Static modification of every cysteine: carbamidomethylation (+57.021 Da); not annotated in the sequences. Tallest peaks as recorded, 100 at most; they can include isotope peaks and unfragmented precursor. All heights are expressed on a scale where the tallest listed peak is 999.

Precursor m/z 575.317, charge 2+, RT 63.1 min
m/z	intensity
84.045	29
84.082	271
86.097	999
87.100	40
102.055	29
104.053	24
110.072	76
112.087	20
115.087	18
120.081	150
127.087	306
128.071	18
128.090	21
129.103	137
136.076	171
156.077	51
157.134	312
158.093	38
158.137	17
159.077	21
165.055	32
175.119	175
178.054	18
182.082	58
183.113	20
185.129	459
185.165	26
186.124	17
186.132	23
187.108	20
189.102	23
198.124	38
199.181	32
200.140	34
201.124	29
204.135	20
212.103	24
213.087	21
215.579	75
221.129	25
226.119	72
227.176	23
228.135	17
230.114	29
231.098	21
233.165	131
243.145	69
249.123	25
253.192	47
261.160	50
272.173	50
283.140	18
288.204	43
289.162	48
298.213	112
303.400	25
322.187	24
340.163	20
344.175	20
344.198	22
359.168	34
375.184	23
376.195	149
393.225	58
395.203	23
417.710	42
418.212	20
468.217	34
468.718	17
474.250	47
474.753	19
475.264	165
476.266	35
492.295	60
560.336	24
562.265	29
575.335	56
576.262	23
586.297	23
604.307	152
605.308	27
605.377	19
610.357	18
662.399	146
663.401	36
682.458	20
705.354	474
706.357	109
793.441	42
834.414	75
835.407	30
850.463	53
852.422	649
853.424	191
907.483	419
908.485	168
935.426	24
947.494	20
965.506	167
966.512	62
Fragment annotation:
mz,ion
84.045,immonium E-H2O
86.097,immonium L/I
87.100,immonium L/I iso1
102.055,immonium E
112.087,immonium R-NH3
120.081,immonium F
157.134,a2
158.093,y1-NH3
158.137,a2 iso1
175.119,y1
185.129,b2
186.132,b2 iso1
187.108,int. VS
199.181,int. LI-CO
213.087,int. TE-H2O
221.129,int. FT-CO
227.176,int. LI
231.098,int. TE
233.165,int. IF-CO
249.123,int. FT
261.160,int. IF
289.162,y3
298.213,b3
344.175,y7-H2O²⁺
359.168,y4-NH3
376.195,y4
417.710,y8-H2O²⁺
418.212,y8-H2O²⁺ iso1
474.250,y9-H2O²⁺
474.753,y9-H2O²⁺ iso1
475.264,y5
476.266,y5 iso1
586.297,y6-H2O
604.307,y6
605.308,y6 iso1
705.354,y7
706.357,y7 iso1
834.414,y8-H2O
852.422,y8
853.424,y8 iso1
947.494,y9-H2O
965.506,y9
966.512,y9 iso1
Possible identities:
1) ALIFTEVSGGR [0.99]
PTMs: none
Elemental formula: C51H84N14O16
Calculated monoisotopic mass: 1148.6190 Da
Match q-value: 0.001
Order not fixed by the main ion series: A1-L2

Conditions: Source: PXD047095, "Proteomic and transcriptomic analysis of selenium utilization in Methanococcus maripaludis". The sample under study is from Methanococcus maripaludis. The study asks which genes and proteins of the methanogenic archaeon Methanococcus maripaludis respond to selenium supply. Five replicate cultures grown with selenite (culture 0) were serially passaged eight times in selenium-free medium (cultures 1 to 8), and the proteome and transcriptome of selenium-adequate and selenium-depleted cells were compared. Selenium sources and putative transporter mutants were further tested with a reporter strain. Experimental condition: strain: JJ (DSM 2067); genome: CP026606; material: cells; medium: McSe medium. The proteins had been digested by trypsin. Setup: Q Exactive, HCD.